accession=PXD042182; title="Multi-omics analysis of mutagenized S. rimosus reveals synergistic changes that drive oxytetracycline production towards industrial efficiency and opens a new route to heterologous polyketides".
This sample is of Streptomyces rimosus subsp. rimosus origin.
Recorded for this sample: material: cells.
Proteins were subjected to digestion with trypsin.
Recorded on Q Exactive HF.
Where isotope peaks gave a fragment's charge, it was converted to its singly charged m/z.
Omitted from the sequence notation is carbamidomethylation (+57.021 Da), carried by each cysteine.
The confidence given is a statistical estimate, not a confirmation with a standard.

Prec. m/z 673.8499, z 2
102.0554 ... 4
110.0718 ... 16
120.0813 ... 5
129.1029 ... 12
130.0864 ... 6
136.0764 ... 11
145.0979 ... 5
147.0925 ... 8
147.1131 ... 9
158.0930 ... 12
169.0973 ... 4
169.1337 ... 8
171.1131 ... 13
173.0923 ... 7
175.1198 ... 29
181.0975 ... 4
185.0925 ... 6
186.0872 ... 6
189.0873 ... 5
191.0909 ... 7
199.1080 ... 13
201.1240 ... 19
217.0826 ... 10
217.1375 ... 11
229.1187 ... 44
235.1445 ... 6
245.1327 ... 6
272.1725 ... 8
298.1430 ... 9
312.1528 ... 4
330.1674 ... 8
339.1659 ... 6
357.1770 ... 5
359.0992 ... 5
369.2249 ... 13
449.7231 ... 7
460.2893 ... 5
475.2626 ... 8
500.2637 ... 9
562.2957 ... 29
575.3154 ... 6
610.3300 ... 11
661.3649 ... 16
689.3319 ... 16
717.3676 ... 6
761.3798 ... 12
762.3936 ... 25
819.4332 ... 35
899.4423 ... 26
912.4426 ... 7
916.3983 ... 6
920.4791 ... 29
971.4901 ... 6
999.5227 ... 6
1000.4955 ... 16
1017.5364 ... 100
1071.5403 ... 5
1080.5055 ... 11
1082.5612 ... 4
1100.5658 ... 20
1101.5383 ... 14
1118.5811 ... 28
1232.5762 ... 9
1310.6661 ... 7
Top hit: VETPTGTVSGATAR
Assignment confidence: very strong
Modified residues: none | Molecular formula: C55H95N17O22 | Calculated mass: 1345.6838 Da | Intensity explained: 58% | Bonds covered: 10 of 13 | From protein: Prolyl endopeptidase (SRIMR7_18080, A0ABY3Z171)
Annotation: 175.1198 -> y1+ | 475.2626 -> y5+ | 562.2957 -> y6+ | 661.3649 -> y7+ | 819.4332 -> y9+ | 920.4791 -> y10+ | 1017.5364 -> y11+ | 1118.5811 -> y12+ | 229.1187 -> b2+ | 330.1674 -> b3+ | 1000.4955 -> b11+ | 1101.5383 -> b12+ | 158.0930 -> y1-NH3+ | 999.5227 -> y11-H2O+ | 500.2637 -> y11-H2O++ | 1100.5658 -> y12-H2O+ | 312.1528 -> b3-H2O+ | 201.1240 -> a2+ | 145.0979 -> internal AT-CO | 171.1131 -> internal TP-CO | 173.0923 -> internal AT | 181.0975 -> internal TP-H2O | 199.1080 -> internal TP | 357.1770 -> internal TPTG | 102.0554 -> imm(E)